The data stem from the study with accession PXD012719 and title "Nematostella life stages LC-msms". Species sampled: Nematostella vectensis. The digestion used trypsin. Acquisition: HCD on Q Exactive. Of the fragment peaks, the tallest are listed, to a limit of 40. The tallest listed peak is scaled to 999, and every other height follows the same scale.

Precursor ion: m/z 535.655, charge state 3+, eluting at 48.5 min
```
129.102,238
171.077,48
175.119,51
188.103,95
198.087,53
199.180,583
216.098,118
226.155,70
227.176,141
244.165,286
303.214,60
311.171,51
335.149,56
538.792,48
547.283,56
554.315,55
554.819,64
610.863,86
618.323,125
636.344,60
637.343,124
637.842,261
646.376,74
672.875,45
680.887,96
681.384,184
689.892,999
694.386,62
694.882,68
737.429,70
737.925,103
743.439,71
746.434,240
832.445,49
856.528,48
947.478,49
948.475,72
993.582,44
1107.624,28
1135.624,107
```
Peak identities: 129.102 y1-18 | 199.180 a2 | 226.155 y2-18 | 227.176 b2 | 244.165 y2 | 554.315 y9^2 | 554.819 y9^2 13C | 610.863 y10^2 | 646.376 y11^2 | 680.887 y12-18^2 | 681.384 y12-17^2 | 689.892 y12^2 | 737.429 y13-18^2 | 737.925 y13-17^2 | 743.439 y6 | 746.434 y13^2 | 856.528 y7 | 993.582 y8 | 1107.624 y9
Possible peptides:
1) ILSAINHLKENKPK	99%
Mods: none | Calculated monoisotopic mass: 1603.9410 Da | Cleavages seen: 9 of 13 | Protein: Uncharacterized protein (NEMVEDRAFT_v1g245153, A7SGM0) | Measured neutral mass: 1603.943 Da | Residues whose order the peaks leave open: K9-K12, P13-K14